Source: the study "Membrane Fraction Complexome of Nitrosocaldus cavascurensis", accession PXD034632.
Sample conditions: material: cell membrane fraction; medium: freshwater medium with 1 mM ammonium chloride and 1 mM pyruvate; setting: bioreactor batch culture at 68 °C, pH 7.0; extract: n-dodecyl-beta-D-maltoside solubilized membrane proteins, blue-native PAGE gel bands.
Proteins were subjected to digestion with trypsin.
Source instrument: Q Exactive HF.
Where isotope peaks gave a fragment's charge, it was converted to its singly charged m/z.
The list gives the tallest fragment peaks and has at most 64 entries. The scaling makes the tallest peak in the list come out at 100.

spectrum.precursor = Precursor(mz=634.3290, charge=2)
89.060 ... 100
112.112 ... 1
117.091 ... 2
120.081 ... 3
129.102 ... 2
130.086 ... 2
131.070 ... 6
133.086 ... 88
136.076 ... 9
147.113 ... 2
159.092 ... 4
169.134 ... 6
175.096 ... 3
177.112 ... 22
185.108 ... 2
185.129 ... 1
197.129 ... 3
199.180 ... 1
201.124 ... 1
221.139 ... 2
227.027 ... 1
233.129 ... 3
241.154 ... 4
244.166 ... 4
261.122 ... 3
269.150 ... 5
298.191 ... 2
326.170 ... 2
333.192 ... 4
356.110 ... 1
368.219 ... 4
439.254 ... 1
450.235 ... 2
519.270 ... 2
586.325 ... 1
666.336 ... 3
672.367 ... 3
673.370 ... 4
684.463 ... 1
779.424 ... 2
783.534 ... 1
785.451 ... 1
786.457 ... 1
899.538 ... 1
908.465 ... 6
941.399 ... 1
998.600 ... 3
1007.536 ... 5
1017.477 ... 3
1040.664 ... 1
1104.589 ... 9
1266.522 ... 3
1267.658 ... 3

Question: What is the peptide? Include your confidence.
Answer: YPVELFWWK (confidence 0.99)

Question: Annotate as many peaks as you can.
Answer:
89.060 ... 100 none
112.112 ... 1 none
117.091 ... 2 none
120.081 ... 3 imm(F)
129.102 ... 2 y1-H2O
130.086 ... 2 y1-NH3
131.070 ... 6 none
133.086 ... 88 none
136.076 ... 9 imm(Y)
147.113 ... 2 y1
159.092 ... 4 imm(W)
169.134 ... 6 none
175.096 ... 3 none
177.112 ... 22 none
185.108 ... 2 none
185.129 ... 1 none
197.129 ... 3 none
199.180 ... 1 none
201.124 ... 1 none
221.139 ... 2 none
227.027 ... 1 none
233.129 ... 3 a2
241.154 ... 4 none
244.166 ... 4 none
261.122 ... 3 b2
269.150 ... 5 none
298.191 ... 2 none
326.170 ... 2 none
333.192 ... 4 y2
356.110 ... 1 none
368.219 ... 4 none
439.254 ... 1 none
450.235 ... 2 none
519.270 ... 2 y3
586.325 ... 1 none
666.336 ... 3 y4
672.367 ... 3 none
673.370 ... 4 none
684.463 ... 1 none
779.424 ... 2 y5
783.534 ... 1 none
785.451 ... 1 none
786.457 ... 1 none
899.538 ... 1 none
908.465 ... 6 y6
941.399 ... 1 none
998.600 ... 3 none
1007.536 ... 5 y7
1017.477 ... 3 none
1040.664 ... 1 none
1104.589 ... 9 y8
1266.522 ... 3 none
1267.658 ... 3 precursor